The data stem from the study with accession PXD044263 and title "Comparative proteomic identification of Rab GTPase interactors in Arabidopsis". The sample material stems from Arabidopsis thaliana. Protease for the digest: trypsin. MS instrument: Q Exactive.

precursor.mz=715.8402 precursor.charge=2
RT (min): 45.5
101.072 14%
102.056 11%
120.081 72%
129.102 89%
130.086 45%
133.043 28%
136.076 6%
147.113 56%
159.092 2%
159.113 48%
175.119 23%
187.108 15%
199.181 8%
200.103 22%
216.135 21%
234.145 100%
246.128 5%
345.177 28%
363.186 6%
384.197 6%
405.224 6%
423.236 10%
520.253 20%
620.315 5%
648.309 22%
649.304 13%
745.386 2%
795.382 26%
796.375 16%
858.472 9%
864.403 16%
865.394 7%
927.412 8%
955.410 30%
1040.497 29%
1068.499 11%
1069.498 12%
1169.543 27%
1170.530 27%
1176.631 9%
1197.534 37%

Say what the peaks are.
y1+ +K 147.113; y2+ +S 234.145; y3+ +E 363.186; b3+ +FTR 405.224; b5+ +NE 648.309; b6+ +F 795.382; b7+ +C(cam) 955.410; b8+ +L 1068.499; b9+ +E 1197.534; y1-H2O+ 129.102; y1-NH3+ 130.086; y2-H2O+ 216.135; y3-H2O+ 345.177; a5+ 620.315; a7+ 927.412; a8+ 1040.497; a9+ 1169.543; imm. E 102.056; imm. F 120.081; imm. C(cam) 133.043; b8+ 13C 1069.498

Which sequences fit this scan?
FTRNEFC(cam)LESK
P(correct): 99%

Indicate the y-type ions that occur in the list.
y1, y2 and y3.

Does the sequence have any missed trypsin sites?
Cleavage was missed after R3, for a total of 1.

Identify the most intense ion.
m/z: 234.145 | Ion: y2+ | Description: the last 2 residues (SK), charge 1+

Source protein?
Ras-related protein RABA2a (RABA2A, O04486), residues 32 to 42 (not unique: other genes encoding it, 4).